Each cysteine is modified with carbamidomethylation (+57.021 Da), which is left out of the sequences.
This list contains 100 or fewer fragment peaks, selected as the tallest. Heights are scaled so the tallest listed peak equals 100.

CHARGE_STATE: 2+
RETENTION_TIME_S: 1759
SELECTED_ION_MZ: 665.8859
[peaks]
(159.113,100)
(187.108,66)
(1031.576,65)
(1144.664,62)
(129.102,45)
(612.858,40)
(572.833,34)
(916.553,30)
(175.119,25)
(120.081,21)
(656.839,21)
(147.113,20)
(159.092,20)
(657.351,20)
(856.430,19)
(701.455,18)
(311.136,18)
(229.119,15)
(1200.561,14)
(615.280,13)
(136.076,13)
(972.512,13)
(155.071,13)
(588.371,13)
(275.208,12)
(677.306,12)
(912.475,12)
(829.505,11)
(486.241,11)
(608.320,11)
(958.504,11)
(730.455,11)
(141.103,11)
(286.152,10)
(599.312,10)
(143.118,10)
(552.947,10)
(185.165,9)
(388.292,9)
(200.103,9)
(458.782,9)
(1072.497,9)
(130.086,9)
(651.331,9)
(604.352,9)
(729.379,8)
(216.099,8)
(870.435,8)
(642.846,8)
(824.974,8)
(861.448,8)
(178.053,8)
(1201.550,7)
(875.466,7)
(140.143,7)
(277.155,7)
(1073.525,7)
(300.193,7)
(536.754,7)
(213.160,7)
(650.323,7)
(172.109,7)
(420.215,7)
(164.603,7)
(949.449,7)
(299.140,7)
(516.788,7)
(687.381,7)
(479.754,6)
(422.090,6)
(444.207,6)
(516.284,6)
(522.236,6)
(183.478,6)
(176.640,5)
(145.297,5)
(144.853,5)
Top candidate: SVLDSQLAEIKK
Confidence: 99%
Modified residues: none | Formula: C58H103N15O20 | Theoretical neutral mass: 1329.7504 Da | Bonds covered: 9 of 11
Ion assignments:
- y1-H2O, 129.102
- y1-NH3, 130.086
- y1, 147.113
- a2, 159.113
- int. VL-CO, 185.165
- b2, 187.108
- int. VL, 213.160
- int. SQ, 216.099
- int. LD, 229.119
- y2, 275.208
- b3, 300.193
- y3, 388.292
- int. LDSQ, 444.207
- y8 2+, 458.782
- y9 2+, 516.284
- y9 2+ iso1, 516.788
- y10 2+, 572.833
- y5, 588.371
- y6, 701.455
- y7, 829.505
- y8, 916.553
- y9, 1031.576
- y10, 1144.664

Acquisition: Proteins were subjected to digestion with trypsin. Instrument used: LTQ Orbitrap Elite. Fragmentation used: HCD.